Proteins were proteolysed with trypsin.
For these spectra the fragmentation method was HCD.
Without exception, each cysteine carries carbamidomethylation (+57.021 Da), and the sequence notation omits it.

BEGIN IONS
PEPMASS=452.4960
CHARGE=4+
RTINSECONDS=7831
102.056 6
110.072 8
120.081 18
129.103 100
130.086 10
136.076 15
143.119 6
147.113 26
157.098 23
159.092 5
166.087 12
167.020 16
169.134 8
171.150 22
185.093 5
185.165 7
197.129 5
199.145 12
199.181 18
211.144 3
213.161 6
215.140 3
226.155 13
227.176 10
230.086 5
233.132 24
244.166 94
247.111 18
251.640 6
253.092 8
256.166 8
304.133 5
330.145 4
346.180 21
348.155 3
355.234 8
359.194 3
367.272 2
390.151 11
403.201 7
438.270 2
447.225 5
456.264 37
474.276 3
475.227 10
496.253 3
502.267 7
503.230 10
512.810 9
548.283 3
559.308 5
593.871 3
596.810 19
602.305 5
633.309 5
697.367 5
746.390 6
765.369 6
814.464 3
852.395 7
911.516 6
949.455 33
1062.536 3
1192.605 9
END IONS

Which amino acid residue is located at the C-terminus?
K (lysine).

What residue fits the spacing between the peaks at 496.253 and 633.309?
A residue mass of 137.059, that of histidine (H), matches the observed gap of 137.056.

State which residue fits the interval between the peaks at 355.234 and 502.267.
A difference of 147.033 is observed; it matches methionine (M) with oxidation, residue mass 147.035.

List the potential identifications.
GVVVM[+15.9949]IPSYVLHHDPK
Certainty: very strong, 99%

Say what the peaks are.
129.103 -> a2 | 244.166 -> y2 | 147.113 -> y1 | 157.098 -> b2 | 171.150 -> int(VV-CO) | 346.180 -> int(VVM[+15.9949]) | 596.810 -> y10 2+ | 247.111 -> int(VM[+15.9949]) | 136.076 -> immonium Y | 226.155 -> y2-H2O | 199.145 -> int(VV) | 166.087 -> y4 3+ | 390.151 -> int(HHD) | 130.086 -> y1-NH3 | 1192.605 -> y10 | 256.166 -> b3 | 253.092 -> int(HD) | 355.234 -> b4 | 110.072 -> immonium H | 502.267 -> b5 | 185.165 -> int(VL-CO) | 746.390 -> y6 | 213.161 -> int(VL) | 697.367 -> int(PSYVLH) | 447.225 -> int(PSYV) | 633.309 -> y5 | 185.093 -> int(PS) | 330.145 -> int(PSY-H2O) | 496.253 -> y4 | 348.155 -> int(PSY) | 474.276 -> a5 | 359.194 -> y3 | 211.144 -> int(IP) | 548.283 -> y9 2+ | 438.270 -> b5-CH4SO

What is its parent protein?
Cytochrome P450 3A7 (CYP3A7, P24462), residues 391 to 406.